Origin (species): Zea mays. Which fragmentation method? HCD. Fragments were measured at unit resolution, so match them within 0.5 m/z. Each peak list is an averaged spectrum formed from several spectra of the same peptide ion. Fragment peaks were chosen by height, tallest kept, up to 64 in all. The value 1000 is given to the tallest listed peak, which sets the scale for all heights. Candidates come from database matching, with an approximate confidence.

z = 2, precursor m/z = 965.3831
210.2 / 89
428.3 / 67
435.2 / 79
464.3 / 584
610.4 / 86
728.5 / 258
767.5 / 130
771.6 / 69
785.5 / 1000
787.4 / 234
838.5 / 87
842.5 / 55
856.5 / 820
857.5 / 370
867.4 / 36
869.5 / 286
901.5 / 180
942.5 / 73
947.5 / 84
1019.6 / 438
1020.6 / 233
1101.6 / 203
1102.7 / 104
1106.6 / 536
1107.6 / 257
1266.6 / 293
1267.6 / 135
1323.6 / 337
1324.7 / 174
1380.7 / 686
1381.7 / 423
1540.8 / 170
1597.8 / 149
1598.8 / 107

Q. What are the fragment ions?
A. {"464.3": "y4+", "728.5": "y6+ +TY", "785.5": "y7+ +G", "856.5": "y8+ +A", "1019.6": "y9+ +Y", "1106.6": "y10+ +S", "1266.6": "y11+ +C(cam)", "1323.6": "y12+ +G", "1380.7": "y13+ +G", "1540.8": "y14+ +C(cam)", "1597.8": "y15+ +G", "610.4": "y5-NH3+", "767.5": "y7-H2O+", "838.5": "y8-H2O+", "857.5": "y8+ M+1", "1020.6": "y9+ M+1", "1107.6": "y10+ M+1", "1267.6": "y11+ M+1", "1324.7": "y12+ M+1", "1381.7": "y13+ M+1", "1598.8": "y15+ M+1"}

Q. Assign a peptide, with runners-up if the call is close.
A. ASSSGC(cam)GGC(cam)SYAGTYSETK (prob. 0.99)

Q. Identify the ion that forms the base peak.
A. m/z 785.5 is assigned as y7+, that is, the last 7 residues (GTYSETK), charge 1+.

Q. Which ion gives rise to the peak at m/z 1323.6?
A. The identity of the m/z 1323.6 peak is y12+: the last 12 residues (GCSYAGTYSETK), charge 1+.

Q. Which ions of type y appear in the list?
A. y4, y6, y7, y8, y9, y10, y11, y12, y13, y14 and y15.